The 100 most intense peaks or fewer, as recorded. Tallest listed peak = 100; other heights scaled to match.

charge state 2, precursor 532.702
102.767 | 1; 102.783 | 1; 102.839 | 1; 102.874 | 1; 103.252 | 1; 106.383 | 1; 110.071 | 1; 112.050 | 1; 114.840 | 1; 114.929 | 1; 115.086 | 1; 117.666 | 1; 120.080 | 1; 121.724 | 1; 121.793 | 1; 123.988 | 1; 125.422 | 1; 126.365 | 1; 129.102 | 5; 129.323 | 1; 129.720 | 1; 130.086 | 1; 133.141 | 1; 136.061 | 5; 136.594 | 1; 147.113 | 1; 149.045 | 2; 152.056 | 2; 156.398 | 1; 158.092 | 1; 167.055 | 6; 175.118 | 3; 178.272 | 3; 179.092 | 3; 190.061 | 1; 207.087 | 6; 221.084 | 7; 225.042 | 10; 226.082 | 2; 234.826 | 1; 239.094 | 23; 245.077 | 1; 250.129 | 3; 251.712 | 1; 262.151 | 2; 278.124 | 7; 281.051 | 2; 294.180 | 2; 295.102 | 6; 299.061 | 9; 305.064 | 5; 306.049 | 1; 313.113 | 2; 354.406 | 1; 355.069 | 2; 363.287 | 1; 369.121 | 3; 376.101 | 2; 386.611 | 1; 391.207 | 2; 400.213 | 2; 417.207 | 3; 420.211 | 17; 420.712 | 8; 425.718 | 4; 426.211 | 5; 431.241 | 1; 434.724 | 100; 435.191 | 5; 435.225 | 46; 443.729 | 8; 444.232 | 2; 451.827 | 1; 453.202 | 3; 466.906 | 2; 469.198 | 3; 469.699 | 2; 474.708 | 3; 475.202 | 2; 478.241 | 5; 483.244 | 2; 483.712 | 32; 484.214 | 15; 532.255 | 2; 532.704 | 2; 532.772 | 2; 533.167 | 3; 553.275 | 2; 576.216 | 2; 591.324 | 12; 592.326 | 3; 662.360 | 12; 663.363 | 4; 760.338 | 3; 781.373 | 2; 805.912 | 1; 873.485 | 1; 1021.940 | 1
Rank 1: S[Phospho]HAIS[Phospho]FSR (95%); S[Phospho]HAISFS[Phospho]R (5%)
Elemental formula: C39H63N13O18P2
Monoisotopic mass: 1063.3889 Da
Matched intensity: 25%
Stretches of unproven order: S1-H2, S5-F6
Interpreted peaks (top candidate): 110.071 H immonium; 120.080 F immonium; 158.092 y_1-NH3; 175.118 y_1; 207.087 b_2-H3PO4; 262.151 y_2; 278.124 b_3-H3PO4; 305.064 b_2; 376.101 b_3; 391.207 b_4-H3PO4; 400.213 y_7-H3PO4²⁺; 478.241 y_4-H3PO4; 483.712 precursor-H3PO4²⁺; 484.214 precursor-H3PO4²⁺+i; 532.704 precursor²⁺; 576.216 y_4; 591.324 y_5-H3PO4; 592.326 y_5-H3PO4+i; 662.360 y_6-H3PO4; 663.363 y_6-H3PO4+i; 760.338 y_6

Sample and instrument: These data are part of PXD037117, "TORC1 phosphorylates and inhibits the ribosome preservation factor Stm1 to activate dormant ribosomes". The study covers Saccharomyces cerevisiae and Homo sapiens. The sample: extract: phosphopeptides (Fe(III)-IMAC enrichment). Recorded on Orbitrap Fusion Lumos.